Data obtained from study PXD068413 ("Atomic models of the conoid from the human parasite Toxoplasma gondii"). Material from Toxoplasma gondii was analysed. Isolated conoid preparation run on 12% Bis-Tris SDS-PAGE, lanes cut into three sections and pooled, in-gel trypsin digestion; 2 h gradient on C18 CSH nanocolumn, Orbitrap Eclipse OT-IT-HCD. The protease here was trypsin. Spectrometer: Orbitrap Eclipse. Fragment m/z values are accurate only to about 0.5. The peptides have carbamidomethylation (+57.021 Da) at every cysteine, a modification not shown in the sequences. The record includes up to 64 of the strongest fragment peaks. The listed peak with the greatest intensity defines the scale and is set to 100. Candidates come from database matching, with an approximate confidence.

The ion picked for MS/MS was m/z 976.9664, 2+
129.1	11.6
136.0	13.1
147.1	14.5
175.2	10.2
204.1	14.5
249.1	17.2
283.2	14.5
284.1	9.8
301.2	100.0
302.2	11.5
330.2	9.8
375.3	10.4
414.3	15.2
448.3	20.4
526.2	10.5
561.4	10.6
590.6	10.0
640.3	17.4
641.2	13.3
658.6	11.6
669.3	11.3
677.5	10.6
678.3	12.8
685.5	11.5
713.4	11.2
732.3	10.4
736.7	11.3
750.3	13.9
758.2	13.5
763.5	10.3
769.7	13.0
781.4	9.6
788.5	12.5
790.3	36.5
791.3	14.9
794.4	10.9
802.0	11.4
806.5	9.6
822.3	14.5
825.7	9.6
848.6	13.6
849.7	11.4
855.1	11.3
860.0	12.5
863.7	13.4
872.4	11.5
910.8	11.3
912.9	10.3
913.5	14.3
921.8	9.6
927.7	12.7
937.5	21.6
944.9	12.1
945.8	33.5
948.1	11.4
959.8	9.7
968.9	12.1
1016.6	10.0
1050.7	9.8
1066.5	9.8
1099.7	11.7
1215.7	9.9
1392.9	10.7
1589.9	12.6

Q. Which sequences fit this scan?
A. {"FYHNDLM[+15.9949]LDNIM[+15.9949]IPGK": "99%"}

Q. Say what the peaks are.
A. 301.2 (y3), 790.3 (b6), 937.5 (b7), 448.3 (b3), 414.3 (y4), 791.3 (b6 13C), 147.1 (y1), 822.3 (y14++), 204.1 (y2), 283.2 (a2 or y3-H2O), 136.0 (immonium Y), 788.5 (y7), 129.1 (y1-H2O), 1392.9 (b11), 677.5 (b5), 561.4 (y5), 1016.6 (y9), 1050.7 (b8)

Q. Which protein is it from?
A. Uncharacterized protein (TGME49_217510, S8G8Y2), residues 275 to 290.